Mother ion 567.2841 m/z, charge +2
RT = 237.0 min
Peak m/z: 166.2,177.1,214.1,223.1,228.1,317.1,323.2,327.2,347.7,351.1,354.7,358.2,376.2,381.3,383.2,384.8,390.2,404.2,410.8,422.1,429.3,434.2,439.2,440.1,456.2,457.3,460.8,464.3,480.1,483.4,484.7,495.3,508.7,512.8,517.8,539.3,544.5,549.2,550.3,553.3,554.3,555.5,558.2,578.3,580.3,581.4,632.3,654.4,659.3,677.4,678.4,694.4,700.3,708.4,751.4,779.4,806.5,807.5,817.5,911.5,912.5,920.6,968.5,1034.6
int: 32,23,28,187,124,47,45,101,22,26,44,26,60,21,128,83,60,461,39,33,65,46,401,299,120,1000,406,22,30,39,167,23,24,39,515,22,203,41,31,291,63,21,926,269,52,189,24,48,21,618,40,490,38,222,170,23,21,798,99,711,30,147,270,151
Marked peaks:
166.2,y1
223.1,y2
383.2,y3
422.1,y4-H2O
434.2,b2
440.1,y4
553.3,y5
554.3,y5 isotope
558.2,precursor-H2O(2+)
581.4,b3
694.4,b4
700.3,y6
751.4,b5
911.5,b6
912.5,b6 isotope
968.5,b7
First choice: (+229.16)-GFFLGC(+57.02)GF [firm]
Error: -3.7 ppm
Share of listed intensity explained: 36%

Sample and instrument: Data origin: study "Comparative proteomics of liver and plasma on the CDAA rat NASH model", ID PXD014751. Taxonomy: Rattus norvegicus. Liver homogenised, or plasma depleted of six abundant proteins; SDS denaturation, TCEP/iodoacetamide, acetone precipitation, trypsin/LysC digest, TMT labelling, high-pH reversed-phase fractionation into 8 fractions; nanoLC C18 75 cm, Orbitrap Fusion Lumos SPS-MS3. Recorded for this sample: strain: Han Wistar (RjHan:WI); time: 12 weeks on diet; diet: CDAA and CSAA animals mixed in one TMT plex. Enzyme used for proteolysis: trypsin. Peptides were fragmented with CID and the spectra were recorded on Orbitrap Fusion Lumos. Expect fragment mass errors of up to 0.5 m/z.